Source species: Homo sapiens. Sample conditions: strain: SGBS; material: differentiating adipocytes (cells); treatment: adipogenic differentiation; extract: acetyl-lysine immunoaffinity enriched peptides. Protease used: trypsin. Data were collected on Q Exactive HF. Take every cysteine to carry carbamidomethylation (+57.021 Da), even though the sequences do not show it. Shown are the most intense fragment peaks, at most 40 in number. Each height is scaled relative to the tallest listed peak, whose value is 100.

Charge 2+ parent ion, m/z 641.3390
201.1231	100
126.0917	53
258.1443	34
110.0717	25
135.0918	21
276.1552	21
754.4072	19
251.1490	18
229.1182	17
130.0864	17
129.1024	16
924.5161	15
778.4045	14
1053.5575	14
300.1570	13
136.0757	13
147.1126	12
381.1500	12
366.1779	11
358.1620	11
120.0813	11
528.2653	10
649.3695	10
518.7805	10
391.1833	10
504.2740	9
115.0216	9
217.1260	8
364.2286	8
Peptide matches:
1) DLEK[Acetyl]IHLDEK - almost certain
Modified residues: acetylation on K4
Elemental formula: C56H92N14O20
Calculated mass: 1280.6612 Da
Precursor error: +1.7 ppm
Explained intensity: 80%
Backbone bonds with an ion: 7 of 9
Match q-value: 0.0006
Organism: Homo sapiens
Termini: one end was not made by the enzyme
What each peak is:
m/z 201.1231: a2
m/z 126.0917: immonium K(ac)-NH3
m/z 258.1443: y2-H2O
m/z 110.0717: immonium H
m/z 276.1552: y2
m/z 754.4072: y6
m/z 251.1490: int(IH)
m/z 229.1182: b2
m/z 130.0864: y1-NH3
m/z 129.1024: y1-H2O
m/z 924.5161: y7
m/z 778.4045: b6
m/z 1053.5575: y8
m/z 300.1570: int(EK[Acetyl])
m/z 147.1126: y1
m/z 366.1779: int(HLD)
m/z 358.1620: b3
m/z 528.2653: b4
m/z 391.1833: y3